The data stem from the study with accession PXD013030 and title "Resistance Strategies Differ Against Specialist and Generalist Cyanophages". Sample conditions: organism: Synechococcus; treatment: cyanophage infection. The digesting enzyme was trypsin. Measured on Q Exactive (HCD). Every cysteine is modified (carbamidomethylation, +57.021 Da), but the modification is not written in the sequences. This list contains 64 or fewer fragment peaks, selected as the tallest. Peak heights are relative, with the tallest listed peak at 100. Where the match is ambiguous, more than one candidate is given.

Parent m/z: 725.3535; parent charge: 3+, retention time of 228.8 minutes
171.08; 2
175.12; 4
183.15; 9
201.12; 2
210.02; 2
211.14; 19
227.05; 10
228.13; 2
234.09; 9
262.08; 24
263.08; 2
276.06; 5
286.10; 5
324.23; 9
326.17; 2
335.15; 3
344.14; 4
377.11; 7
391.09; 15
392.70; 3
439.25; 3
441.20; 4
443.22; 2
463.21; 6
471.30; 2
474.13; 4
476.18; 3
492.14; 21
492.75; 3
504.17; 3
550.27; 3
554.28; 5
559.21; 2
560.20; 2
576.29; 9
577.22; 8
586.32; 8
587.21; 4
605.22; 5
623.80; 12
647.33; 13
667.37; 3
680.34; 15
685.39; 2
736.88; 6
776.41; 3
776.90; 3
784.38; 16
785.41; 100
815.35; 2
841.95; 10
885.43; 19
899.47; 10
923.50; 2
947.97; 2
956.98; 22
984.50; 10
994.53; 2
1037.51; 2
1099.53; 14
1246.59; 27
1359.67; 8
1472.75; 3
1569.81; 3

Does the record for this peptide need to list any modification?
No reportable modification.

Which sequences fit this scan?
TCDDLPLIFDVTHALQCR
Posterior probability: 0.90

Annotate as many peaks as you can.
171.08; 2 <unknown>
175.12; 4 <y(1)>
183.15; 9 <internal LP-CO>
201.12; 2 <internal VT>
210.02; 2 <unknown>
211.14; 19 <internal LP>
227.05; 10 <unknown>
228.13; 2 <unknown>
234.09; 9 <a(2)>
262.08; 24 <b(2)>
263.08; 2 <unknown>
276.06; 5 <internal CD>
286.10; 5 <unknown>
324.23; 9 <internal LPL>
326.17; 2 <internal DLP>
335.15; 3 <y(2)>
344.14; 4 <internal DDL>
377.11; 7 <b(3)>
391.09; 15 <internal CDD>
392.70; 3 <y(6)²⁺>
439.25; 3 <internal DLPL>
441.20; 4 <unknown>
443.22; 2 <y(7)²⁺>
463.21; 6 <y(3)>
471.30; 2 <internal PLIF>
474.13; 4 <b(4)-H2O>
476.18; 3 <unknown>
492.14; 21 <b(4)>
492.75; 3 <y(8)²⁺>
504.17; 3 <internal CDDL>
550.27; 3 <y(9)²⁺>
554.28; 5 <unknown>
559.21; 2 <unknown>
560.20; 2 <unknown>
576.29; 9 <y(4)>
577.22; 8 <unknown>
586.32; 8 <internal PLIFD>
587.21; 4 <b(5)-H2O>
605.22; 5 <b(5)>
623.80; 12 <y(10)²⁺>
647.33; 13 <y(5)>
667.37; 3 <unknown>
680.34; 15 <y(11)²⁺>
685.39; 2 <internal PLIFDV>
736.88; 6 <y(12)²⁺>
776.41; 3 <y(13)-H2O²⁺>
776.90; 3 <y(13)-NH3²⁺>
784.38; 16 <y(6)>
785.41; 100 <y(13)²⁺>
815.35; 2 <unknown>
841.95; 10 <y(14)²⁺>
885.43; 19 <y(7)>
899.47; 10 <y(15)²⁺>
923.50; 2 <unknown>
947.97; 2 <y(16)-H2O²⁺>
956.98; 22 <y(16)²⁺>
984.50; 10 <y(8)>
994.53; 2 <unknown>
1037.51; 2 <unknown>
1099.53; 14 <y(9)>
1246.59; 27 <y(10)>
1359.67; 8 <y(11)>
1472.75; 3 <y(12)>
1569.81; 3 <y(13)>

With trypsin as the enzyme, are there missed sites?
No missed cleavages.

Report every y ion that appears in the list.
y1, y2, y3, y4, y5, y6, y7, y8, y9, y10, y11, y12, y13, y14, y15 and y16.

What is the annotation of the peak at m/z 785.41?
Assignment for m/z 785.41: y(13)²⁺, i.e. the last 13 residues (PLIFDVTHALQCR), charge 2+.

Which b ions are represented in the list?
b2, b3, b4 and b5.